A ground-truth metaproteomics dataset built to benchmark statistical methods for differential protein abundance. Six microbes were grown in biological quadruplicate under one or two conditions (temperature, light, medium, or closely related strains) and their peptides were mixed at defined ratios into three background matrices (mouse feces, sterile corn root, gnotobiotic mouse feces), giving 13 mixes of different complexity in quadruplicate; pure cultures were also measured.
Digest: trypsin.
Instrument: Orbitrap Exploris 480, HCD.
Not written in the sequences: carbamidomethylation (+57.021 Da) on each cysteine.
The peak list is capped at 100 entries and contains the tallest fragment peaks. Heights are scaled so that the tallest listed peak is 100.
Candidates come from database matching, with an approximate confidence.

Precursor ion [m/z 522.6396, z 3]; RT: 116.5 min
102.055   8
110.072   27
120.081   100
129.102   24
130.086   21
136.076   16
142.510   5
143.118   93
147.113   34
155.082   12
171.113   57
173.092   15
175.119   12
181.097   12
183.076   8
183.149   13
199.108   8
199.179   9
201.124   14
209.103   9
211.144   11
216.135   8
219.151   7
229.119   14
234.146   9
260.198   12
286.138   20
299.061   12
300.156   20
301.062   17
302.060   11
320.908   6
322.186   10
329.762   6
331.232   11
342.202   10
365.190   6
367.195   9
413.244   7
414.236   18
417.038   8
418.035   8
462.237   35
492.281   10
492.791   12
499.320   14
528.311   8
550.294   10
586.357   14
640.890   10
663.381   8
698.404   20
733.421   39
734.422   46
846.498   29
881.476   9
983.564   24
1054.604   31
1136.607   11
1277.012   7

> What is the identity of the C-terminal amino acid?
K (lysine).

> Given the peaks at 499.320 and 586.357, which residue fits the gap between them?
The interval measures 87.037 and matches serine (S), residue mass 87.032.

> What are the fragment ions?
147.113 y1 +K, 260.198 y2 +L, 331.232 y3 +A, 499.320 y5 +PA, 586.357 y6 +S, 733.421 y7 +F, 846.498 y8 +L, 983.564 y9 +H, 492.281 y9^2, 1054.604 y10 +A, 640.890 y12^2 +LI, 698.404 y13^2 +D, 171.113 b2 +VA, 286.138 b3 +D, 129.102 y1-18, 130.086 y1-17, 143.118 a2, 201.124 DL-28 internal, 209.103 AH internal, 229.119 DL internal, 300.156 ADL internal, 322.186 IAH internal, 342.202 DLI internal, 110.072 immonium H, 120.081 immonium F

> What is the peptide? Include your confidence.
VADLIAHLFSPAALK
Probability correct: 99%
Alternatives: nothing close

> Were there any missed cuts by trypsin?
Missed cleavages: none.

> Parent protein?
Acetyltransferase (RL2083, Q1MHI8, Rhizobium johnstonii), residues 36 to 50 (shared; other genes: 3).

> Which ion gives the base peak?
It is immonium F at m/z 120.081: the immonium ion of phenylalanine.

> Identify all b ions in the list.
b2 and b3.